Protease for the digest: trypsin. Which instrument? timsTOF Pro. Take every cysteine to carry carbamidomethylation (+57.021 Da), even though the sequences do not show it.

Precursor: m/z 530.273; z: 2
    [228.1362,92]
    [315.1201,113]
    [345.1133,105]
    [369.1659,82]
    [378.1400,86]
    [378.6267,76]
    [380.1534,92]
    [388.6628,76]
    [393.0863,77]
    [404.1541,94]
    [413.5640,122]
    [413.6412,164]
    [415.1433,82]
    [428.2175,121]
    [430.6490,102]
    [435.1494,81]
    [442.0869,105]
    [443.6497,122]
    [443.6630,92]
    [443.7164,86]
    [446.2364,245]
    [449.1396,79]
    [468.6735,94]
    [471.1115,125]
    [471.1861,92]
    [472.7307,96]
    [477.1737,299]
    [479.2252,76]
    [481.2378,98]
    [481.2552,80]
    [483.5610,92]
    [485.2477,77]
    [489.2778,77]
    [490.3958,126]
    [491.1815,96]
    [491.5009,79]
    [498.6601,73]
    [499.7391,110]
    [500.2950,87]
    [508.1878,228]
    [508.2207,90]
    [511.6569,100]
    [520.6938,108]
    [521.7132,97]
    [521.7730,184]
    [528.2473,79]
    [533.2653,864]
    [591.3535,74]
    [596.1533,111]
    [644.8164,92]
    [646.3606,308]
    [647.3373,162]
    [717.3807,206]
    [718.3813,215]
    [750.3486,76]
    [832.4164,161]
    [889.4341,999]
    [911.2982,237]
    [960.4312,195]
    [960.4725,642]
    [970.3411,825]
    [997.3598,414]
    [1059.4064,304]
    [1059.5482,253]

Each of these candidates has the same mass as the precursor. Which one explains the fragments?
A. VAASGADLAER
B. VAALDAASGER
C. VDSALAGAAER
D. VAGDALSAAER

Best fit: D
Tally of matched b and y ions: 2 for A, 2 for B, 2 for C and 8 for D.

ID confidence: near certain
Fragment matches:
228.1362	b3
428.2175	y4-H2O
446.2364	y4
533.2653	y5
646.3606	y6
717.3807	y7
832.4164	y8
889.4341	y9
960.4725	y10
1059.5482	prec